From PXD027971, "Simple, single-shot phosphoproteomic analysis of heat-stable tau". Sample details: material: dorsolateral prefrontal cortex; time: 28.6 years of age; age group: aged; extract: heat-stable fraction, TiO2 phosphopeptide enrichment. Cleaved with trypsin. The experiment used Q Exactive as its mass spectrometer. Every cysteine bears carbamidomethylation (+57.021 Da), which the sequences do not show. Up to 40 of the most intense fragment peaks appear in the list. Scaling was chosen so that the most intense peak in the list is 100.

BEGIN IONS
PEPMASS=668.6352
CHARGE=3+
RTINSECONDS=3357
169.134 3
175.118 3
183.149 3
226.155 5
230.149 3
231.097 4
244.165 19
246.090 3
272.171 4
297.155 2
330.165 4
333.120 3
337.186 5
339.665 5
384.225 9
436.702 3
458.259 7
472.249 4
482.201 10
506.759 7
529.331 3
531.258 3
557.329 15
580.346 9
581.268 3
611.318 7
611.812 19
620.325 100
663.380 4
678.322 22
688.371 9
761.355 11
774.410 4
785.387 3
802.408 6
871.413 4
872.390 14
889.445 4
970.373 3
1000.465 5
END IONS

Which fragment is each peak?
y2 +PK = 244.165, y4 +GT(ph) = 482.201, y5 +V = 581.268, y6 +P = 678.322, y6²⁺ = 339.665, b2 +KT = 230.149, b4 +EV = 458.259, b5 +V = 557.329, b6 +M = 688.371, b7 +N = 802.408, b8 +S = 889.445, y2-H2O = 226.155, y4-H3PO4 = 384.225, y6-H3PO4 = 580.346, y7-H3PO4 = 761.355, y8-NH3 = 970.373, b7-NH3 = 785.387, a5 = 529.331, internal TE = 231.097, internal MN = 246.090, internal TEV = 330.165, internal MNS = 333.120

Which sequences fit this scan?
1) KTEVVMNSQQT(ph)PVGT(ph)PK | 98%